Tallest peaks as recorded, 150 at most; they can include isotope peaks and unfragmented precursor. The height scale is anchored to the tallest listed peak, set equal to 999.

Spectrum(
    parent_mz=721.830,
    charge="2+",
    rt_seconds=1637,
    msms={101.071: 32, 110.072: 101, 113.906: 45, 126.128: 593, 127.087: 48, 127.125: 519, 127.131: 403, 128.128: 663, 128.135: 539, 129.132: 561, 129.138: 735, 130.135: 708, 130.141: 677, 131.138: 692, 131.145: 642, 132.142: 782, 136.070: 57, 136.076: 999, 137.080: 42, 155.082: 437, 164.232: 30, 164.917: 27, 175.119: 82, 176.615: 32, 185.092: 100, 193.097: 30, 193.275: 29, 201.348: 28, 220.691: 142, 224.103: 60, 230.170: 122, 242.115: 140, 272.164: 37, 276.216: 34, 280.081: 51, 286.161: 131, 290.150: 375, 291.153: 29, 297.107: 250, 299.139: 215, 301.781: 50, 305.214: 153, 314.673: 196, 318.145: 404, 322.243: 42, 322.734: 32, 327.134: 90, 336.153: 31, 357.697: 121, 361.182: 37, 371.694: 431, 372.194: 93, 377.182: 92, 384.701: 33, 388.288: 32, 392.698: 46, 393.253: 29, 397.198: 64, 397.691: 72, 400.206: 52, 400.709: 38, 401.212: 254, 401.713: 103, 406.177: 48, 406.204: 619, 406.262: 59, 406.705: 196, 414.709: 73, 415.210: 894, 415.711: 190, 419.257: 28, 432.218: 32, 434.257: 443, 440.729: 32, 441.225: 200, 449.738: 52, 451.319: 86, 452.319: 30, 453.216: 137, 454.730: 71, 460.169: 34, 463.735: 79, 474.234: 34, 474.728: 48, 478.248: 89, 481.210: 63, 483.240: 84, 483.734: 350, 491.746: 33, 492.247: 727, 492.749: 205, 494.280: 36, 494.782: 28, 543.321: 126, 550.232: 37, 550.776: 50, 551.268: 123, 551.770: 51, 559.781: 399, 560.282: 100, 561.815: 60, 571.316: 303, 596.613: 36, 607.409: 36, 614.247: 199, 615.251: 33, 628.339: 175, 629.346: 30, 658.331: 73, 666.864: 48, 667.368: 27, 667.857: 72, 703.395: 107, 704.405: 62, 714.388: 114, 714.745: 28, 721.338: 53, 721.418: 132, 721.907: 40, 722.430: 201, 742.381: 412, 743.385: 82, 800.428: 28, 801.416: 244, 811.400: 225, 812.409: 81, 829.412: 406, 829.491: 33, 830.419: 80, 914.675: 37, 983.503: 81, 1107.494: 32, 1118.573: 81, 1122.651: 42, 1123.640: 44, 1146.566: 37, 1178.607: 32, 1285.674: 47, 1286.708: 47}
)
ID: [TMTpro]-EHGNSPGYYD
Assignment confidence: 99%
Other possibilities: none found
Modifications: a TMTpro tag on the N-terminus; Formula: C57[13C]7H88N14[15N]2O22; Monoisotopic mass: 1441.6435 Da; Cleavages seen: 8 of 9; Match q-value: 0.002; Protein: Ribulose bisphosphate carboxylase small subunit 1A, chloroplastic (RBCS-1A, P10795); Location: 109-118; Organism: Arabidopsis thaliana; Observed mass: 1441.645 Da; Termini: one end was not made by the enzyme
Matched peaks: 110.07 imm H, 126.13 tag reporter, 127.09 int. PG-CO, 127.13 tag reporter, 127.13 tag reporter, 128.13 tag reporter, 128.14 tag reporter, 129.13 tag reporter, 129.14 tag reporter, 130.14 tag reporter, 130.14 tag reporter, 131.14 tag reporter, 131.15 tag reporter, 132.14 tag reporter, 136.08 imm Y, 137.08 imm Y 13C, 155.08 int. PG, 185.09 int. SP, 224.10 int. SPG-H2O, 242.12 int. SPG, 297.11 y2, 299.14 int. YY-CO, 305.21 cleaved tag, 318.15 int. PGY, 327.13 int. YY, 406.20 b5-H2O(2+), 406.26 a1, 406.71 b5-H2O(2+) 13C, 415.21 b5(2+), 415.71 b5(2+) 13C, 434.26 b1, 454.73 b6-H2O(2+), 460.17 y3, 463.74 b6(2+), 481.21 int. PGYY, 483.24 b7-H2O(2+), 483.73 b7-NH3(2+), 492.25 b7(2+), 492.75 b7(2+) 13C, 543.32 a2, 571.32 b2, 614.25 y5, 615.25 y5 13C, 628.34 b3, 629.35 b3 13C, 714.39 a4, 742.38 b4, 743.39 b4 13C, 801.42 a5, 811.40 b5-H2O, 812.41 b5-H2O 13C, 829.41 b5, 830.42 b5 13C

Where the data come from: The material is from Arabidopsis thaliana. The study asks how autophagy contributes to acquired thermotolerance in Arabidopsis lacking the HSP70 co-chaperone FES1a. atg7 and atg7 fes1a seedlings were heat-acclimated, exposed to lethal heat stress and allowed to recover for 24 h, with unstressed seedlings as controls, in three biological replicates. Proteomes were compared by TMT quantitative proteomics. Proteins were digested with trypsin. Instrument: Q Exactive HF, HCD.